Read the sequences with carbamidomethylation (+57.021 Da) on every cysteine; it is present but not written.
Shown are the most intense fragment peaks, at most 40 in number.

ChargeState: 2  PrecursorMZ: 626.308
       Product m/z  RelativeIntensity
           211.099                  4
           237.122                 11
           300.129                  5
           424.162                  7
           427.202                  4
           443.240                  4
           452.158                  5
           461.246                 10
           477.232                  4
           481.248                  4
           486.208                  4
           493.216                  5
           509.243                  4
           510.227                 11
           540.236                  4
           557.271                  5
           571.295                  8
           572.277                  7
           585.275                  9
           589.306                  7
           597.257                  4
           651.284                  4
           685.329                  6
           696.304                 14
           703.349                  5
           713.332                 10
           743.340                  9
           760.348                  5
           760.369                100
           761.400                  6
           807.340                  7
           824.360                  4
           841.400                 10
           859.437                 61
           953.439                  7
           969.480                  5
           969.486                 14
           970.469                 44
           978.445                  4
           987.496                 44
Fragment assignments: y3 +WQK = 461.246; y4 +Q = 589.306; y5 +N = 703.349; y6 +G = 760.369; y7 +V = 859.437; y8 +Q = 987.496; y3-H2O = 443.240; y4-H2O = 571.295; y4-NH3 = 572.277; y6-NH3 = 743.340; y8-NH3 = 970.469; a2 = 237.122; int(GNQ) = 300.129; int(GNQW) = 486.208
Shortlist:
- TYQVGNQWQK (confidence 0.99)
Mods: none
Calculated monoisotopic mass: 1250.6044 Da
Matched intensity: 66%
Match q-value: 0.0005
Order not shown by the fragments: T1-Y2, W8-K10

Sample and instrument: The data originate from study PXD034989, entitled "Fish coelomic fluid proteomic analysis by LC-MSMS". Enzyme used for proteolysis: trypsin. Measurements were performed with timsTOF Pro as the instrument.